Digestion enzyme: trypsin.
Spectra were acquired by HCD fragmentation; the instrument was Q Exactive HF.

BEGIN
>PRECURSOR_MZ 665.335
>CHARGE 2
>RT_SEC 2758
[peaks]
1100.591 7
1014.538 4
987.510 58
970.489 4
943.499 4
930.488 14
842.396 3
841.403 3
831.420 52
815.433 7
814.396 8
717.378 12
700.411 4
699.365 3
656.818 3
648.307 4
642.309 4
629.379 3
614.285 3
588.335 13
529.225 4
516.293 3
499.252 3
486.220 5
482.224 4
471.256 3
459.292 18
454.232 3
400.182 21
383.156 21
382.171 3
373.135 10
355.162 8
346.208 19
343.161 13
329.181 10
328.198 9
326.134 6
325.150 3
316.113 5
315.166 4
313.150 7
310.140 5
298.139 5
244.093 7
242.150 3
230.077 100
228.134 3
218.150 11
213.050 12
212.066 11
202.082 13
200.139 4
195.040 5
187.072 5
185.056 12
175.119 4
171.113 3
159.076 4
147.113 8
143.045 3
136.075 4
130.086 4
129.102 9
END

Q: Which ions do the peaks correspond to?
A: 147.113 is y1 +K | 218.150 is y2 +A | 346.208 is y3 +Q | 459.292 is y4 +I | 588.335 is y5 +E | 717.378 is y6 +E | 831.420 is y7 +N | 930.488 is y8 +V | 987.510 is y9 +G | 1100.591 is y10 +L | 230.077 is b2 +DN | 343.161 is b3 +L | 400.182 is b4 +G | 499.252 is b5 +V | 129.102 is y1-H2O | 130.086 is y1-NH3 | 200.139 is y2-H2O | 328.198 is y3-H2O | 329.181 is y3-NH3 | 699.365 is y6-H2O | 814.396 is y7-NH3 | 970.489 is y9-NH3 | 212.066 is b2-H2O | 213.050 is b2-NH3 | 325.150 is b3-H2O | 326.134 is b3-NH3 | 382.171 is b4-H2O | 383.156 is b4-NH3 | 482.224 is b5-NH3 | 202.082 is a2 | 315.166 is a3 | 471.256 is a5 | 656.818 is prec-NH3 2+ | 171.113 is int LG | 228.134 is int NL | 242.150 is int IQ | 244.093 is int NE | 373.135 is int NEE | 486.220 is int NEEI

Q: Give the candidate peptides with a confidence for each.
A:
1. DNLGVNEEIQAK (99%)
Likely interfering peptide: DAEAQDALNQVR (2+, m/z 665.32): 175.119 is y1 | 187.072 is b2 | 316.113 is b3 | 700.411 is y6 | 815.433 is y7 | 943.499 is y8 | 1014.538 is y9